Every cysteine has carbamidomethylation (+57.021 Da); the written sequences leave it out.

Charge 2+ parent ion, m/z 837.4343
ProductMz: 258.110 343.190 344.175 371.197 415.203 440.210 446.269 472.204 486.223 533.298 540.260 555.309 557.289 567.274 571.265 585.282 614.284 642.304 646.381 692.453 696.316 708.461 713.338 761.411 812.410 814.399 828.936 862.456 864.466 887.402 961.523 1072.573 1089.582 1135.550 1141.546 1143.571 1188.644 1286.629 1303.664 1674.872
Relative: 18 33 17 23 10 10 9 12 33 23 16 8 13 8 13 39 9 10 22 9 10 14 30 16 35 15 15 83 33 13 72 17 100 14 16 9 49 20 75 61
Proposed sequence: AADIDVQVTDISLASR
Match probability: 99%
Chemical formula: C70H120N20O27
Calculated monoisotopic mass: 1672.8632 Da
Precursor error: -5.5 ppm
Share of listed intensity explained: 70%
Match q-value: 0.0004
Peak assignments:
ion	m/z
b3	258.110
b4	371.197
y4	446.269
b5	486.223
y5	533.298
a6	557.289
b6-H2O	567.274
b6	585.282
y6	646.381
b7-NH3	696.316
b7	713.338
y7	761.411
b8	812.410
p-NH3^2+	828.936
y8	862.456
y9	961.523
y10-NH3	1072.573
y10	1089.582
b11	1141.546
y11	1188.644
y12-NH3	1286.629
y12	1303.664

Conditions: Digestion enzyme: trypsin. The spectra were recorded on timsTOF Pro.